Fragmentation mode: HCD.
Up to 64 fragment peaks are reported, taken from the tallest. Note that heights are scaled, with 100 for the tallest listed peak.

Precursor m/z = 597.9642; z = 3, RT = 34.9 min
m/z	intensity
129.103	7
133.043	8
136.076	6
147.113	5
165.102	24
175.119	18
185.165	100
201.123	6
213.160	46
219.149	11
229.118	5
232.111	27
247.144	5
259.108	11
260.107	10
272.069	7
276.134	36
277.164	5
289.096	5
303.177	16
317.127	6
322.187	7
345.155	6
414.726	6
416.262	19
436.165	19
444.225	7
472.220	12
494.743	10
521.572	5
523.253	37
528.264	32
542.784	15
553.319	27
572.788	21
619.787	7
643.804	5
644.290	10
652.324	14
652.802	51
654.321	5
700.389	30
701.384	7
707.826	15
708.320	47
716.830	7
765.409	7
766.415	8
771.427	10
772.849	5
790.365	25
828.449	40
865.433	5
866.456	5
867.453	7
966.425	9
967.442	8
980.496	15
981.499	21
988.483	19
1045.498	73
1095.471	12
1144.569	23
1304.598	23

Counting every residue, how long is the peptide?
A total of 15 residues.

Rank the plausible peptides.
1) LVFQC[Carbamidomethyl]VGC[Carbamidomethyl]GAFHLQR: 99%

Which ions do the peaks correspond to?
| m/z | ion |
|---|---|
| 133.043 | imm(C(cam)) |
| 175.119 | y1 |
| 185.165 | a2 |
| 213.160 | b2 |
| 219.149 | internal VF-28 |
| 232.111 | internal C[Carbamidomethyl]V-28 |
| 247.144 | internal VF |
| 260.107 | internal C[Carbamidomethyl]V |
| 276.134 | internal FQ |
| 277.164 | y4^2+ |
| 289.096 | internal QC[Carbamidomethyl] |
| 303.177 | y2 |
| 317.127 | internal C[Carbamidomethyl]VG |
| 414.726 | y7^2+ |
| 416.262 | y3 |
| 436.165 | internal FQC[Carbamidomethyl] |
| 494.743 | y8^2+ |
| 523.253 | y9^2+ |
| 553.319 | y4 |
| 572.788 | y10^2+ |
| 644.290 | y11-17^2+ |
| 652.802 | y11^2+ |
| 700.389 | y5 |
| 708.320 | y12-17^2+ |
| 716.830 | y12^2+ |
| 771.427 | y6 |
| 790.365 | y13^2+ |
| 828.449 | y7 |
| 988.483 | y8 |
| 1045.498 | y9 |
| 1144.569 | y10 |
| 1304.598 | y11 |

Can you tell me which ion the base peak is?
Peak at m/z 185.165, assigned a2: the first 2 residues (LV), charge 1+, minus CO.

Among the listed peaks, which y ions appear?
y1, y2, y3, y4, y5, y6, y7, y8, y9, y10, y11, y12 and y13.

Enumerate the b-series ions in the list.
b2.